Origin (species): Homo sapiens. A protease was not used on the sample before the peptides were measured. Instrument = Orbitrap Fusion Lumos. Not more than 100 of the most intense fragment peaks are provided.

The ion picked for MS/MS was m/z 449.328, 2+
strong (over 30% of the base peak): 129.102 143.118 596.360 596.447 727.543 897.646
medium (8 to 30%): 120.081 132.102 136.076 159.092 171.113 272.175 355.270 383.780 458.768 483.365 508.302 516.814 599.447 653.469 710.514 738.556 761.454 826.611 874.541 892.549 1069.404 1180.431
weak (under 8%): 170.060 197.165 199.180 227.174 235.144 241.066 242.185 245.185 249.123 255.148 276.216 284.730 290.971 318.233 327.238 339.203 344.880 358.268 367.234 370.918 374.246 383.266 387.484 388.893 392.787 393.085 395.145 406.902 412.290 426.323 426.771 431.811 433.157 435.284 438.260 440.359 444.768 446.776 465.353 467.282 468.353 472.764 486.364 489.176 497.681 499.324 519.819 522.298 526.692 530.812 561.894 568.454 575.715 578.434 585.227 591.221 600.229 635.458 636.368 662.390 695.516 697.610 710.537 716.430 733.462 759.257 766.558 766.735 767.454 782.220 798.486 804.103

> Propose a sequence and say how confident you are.
1. AVKLKLLL (confidence 95%)

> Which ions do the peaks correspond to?
132.102 -> y1 | 143.118 -> a2 | 171.113 -> b2 | 227.174 -> y2-18 | 245.185 -> y2 | 318.233 -> b6-18^2+ | 327.238 -> b6^2+ | 355.270 -> LKL internal | 358.268 -> y3 | 383.780 -> b7^2+ | 412.290 -> b4 | 468.353 -> y4-18 | 483.365 -> KLKL internal | 486.364 -> y4 | 599.447 -> y5 | 635.458 -> b6-18 | 653.469 -> b6 | 710.514 -> y6-17 | 727.543 -> y6 | 738.556 -> a7 | 766.558 -> b7 | 826.611 -> y7 | 897.646 -> p